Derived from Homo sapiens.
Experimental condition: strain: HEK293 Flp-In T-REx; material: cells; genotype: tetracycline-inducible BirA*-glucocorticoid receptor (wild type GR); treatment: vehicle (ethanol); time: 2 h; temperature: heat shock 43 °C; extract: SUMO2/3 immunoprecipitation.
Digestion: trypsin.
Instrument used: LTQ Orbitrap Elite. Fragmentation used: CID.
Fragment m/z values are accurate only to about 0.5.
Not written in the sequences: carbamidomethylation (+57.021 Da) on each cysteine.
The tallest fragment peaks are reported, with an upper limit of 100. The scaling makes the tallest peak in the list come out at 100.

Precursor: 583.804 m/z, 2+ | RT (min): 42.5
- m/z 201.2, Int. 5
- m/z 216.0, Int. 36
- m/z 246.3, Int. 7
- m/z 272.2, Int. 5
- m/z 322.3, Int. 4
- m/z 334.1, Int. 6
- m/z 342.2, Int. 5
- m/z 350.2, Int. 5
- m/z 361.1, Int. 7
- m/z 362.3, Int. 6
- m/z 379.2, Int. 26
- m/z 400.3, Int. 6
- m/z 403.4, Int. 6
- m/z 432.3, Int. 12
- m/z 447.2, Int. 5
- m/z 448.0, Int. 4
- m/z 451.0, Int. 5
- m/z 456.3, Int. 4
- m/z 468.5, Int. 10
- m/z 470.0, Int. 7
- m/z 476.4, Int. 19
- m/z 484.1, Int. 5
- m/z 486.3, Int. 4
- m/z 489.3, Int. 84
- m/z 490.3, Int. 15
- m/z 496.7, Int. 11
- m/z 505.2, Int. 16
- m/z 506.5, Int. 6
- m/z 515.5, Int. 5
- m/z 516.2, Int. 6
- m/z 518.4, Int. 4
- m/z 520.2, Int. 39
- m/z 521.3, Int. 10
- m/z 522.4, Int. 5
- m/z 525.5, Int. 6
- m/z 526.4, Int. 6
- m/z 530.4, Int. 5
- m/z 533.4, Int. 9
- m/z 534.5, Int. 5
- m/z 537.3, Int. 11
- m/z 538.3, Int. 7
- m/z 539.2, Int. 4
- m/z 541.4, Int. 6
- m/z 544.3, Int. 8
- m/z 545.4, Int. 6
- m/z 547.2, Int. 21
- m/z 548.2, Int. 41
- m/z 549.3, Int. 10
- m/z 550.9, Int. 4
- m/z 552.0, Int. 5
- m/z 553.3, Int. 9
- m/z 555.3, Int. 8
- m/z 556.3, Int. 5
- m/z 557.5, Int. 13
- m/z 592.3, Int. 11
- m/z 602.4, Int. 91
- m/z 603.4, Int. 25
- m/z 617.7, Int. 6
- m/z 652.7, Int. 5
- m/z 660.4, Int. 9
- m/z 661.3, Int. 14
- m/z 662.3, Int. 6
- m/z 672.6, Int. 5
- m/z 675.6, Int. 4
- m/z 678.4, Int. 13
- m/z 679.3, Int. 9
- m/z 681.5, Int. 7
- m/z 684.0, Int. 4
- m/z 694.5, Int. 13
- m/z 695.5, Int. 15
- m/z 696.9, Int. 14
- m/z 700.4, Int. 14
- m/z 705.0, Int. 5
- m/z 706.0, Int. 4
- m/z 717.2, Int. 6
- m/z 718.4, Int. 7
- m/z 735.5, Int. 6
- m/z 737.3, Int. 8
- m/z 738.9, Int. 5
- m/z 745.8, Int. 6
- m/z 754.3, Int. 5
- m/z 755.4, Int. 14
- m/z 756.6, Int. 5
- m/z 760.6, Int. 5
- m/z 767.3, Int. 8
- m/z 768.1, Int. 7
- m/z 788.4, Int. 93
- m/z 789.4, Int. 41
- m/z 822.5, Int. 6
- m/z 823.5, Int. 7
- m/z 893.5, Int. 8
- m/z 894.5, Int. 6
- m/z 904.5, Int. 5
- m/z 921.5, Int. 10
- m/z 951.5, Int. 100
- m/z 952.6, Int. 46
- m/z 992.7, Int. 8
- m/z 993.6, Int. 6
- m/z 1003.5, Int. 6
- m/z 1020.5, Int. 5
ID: TNYWIGWVK
Confidence: 99%
PTMs: none; Molecular formula: C58H79N13O13; Theoretical neutral mass: 1165.5920 Da; Intensity explained: 58%; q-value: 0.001; Observed mass: 1165.593 Da
Ions assigned: 246.3 (y2), 432.3 (y3), 489.3 (y4), 602.4 (y5), 788.4 (y6), 951.5 (y7), 476.4 (y7++), 533.4 (y8++), 216.0 (b2), 379.2 (b3), 678.4 (b5), 921.5 (b7), 1020.5 (b8), 361.1 (b3-H2O), 547.2 (b4-H2O), 548.2 (b4-NH3), 660.4 (b5-H2O), 661.3 (b5-NH3), 718.4 (b6-NH3), 1003.5 (b8-NH3), 490.3 (y4 iso1), 549.3 (b4-NH3 iso1), 603.4 (y5 iso1), 662.3 (b5-NH3 iso1), 789.4 (y6 iso1), 952.6 (y7 iso1)